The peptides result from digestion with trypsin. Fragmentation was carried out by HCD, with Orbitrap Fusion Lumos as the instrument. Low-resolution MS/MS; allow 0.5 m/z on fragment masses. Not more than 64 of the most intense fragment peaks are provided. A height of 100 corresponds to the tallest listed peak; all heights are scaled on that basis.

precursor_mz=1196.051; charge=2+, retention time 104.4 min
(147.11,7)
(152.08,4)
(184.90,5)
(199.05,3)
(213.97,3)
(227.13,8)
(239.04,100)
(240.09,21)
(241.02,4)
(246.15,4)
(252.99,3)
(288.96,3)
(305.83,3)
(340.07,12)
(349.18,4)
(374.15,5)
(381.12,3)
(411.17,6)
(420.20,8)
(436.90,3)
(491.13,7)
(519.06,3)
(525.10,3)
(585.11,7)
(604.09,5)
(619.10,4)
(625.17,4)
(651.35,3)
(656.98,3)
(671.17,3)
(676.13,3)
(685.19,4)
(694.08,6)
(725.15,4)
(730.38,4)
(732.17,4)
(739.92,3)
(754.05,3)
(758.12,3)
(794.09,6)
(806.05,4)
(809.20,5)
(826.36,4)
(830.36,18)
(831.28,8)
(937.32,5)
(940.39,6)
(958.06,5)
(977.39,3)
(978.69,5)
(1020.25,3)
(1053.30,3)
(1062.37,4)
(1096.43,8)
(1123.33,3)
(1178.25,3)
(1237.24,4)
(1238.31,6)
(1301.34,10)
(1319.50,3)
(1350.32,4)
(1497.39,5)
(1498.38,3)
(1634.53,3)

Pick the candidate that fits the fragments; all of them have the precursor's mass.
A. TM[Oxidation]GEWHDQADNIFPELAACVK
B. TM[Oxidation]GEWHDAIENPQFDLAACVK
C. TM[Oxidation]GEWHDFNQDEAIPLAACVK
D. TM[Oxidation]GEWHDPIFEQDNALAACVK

A, which is TM[Oxidation]GEWHDQADNIFPELAACVK. Count of matched b and y ions: 15 for A, 10 for B, 12 for C and 10 for D.

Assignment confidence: very strong
Ions assigned:
y1	147.11
y2	246.15
b3	305.83
y3	349.18
y4	420.20
y5	491.13
b6	758.12
y8	830.36
y8 isotope	831.28
y9	977.39
b11	1301.34
y12	1319.50